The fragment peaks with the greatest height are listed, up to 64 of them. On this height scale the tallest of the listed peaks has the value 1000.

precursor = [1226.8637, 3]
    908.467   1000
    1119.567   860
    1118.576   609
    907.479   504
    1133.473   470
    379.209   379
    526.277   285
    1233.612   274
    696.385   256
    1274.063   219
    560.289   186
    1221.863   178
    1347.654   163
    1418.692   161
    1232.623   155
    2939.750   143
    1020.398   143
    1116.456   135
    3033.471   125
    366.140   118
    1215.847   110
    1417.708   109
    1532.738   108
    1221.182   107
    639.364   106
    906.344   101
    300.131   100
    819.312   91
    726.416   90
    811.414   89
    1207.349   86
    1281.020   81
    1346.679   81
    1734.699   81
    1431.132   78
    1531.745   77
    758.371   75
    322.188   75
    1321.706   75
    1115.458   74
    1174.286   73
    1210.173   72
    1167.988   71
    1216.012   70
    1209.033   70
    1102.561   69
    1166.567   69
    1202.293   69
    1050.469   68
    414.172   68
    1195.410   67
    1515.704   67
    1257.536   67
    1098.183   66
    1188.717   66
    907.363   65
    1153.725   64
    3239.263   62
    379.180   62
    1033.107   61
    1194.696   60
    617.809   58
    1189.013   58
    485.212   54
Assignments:
* 322.19 = y2 +FR
* 379.21 = y3 +G
* 526.28 = y4 +F
* 639.36 = y5 +L
* 696.39 = y6 +G
* 907.48 = y8 +PN
* 1118.58 = y10 +PN
* 1232.62 = y11 +N
* 1346.68 = y12 +N
* 1417.71 = y13 +A
* 1531.75 = y14 +N
* 819.31 = b9
* 906.34 = b10 +S
* 1020.40 = b11 +N
* 1133.47 = b12 +I
* 1734.70 = b18
* 1115.46 = b12-H2O
* 1116.46 = b12-NH3
* 1221.18 = p-NH3^3
* 300.13 = internal NNA
* 414.17 = internal NNNA
* 1532.74 = y14 iso1
Putative IDs:
1. TEESSGGGNSNIGSDNNNNNNANANNPNPNGLFGFR - 0.90
PTMs: none
Chemical formula: C146H220N52O61
Bonds covered: 16 of 35
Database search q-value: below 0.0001

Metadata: This one is from Arabidopsis thaliana. Cleavage enzyme: trypsin. MS instrument: Q Exactive | fragmentation: HCD.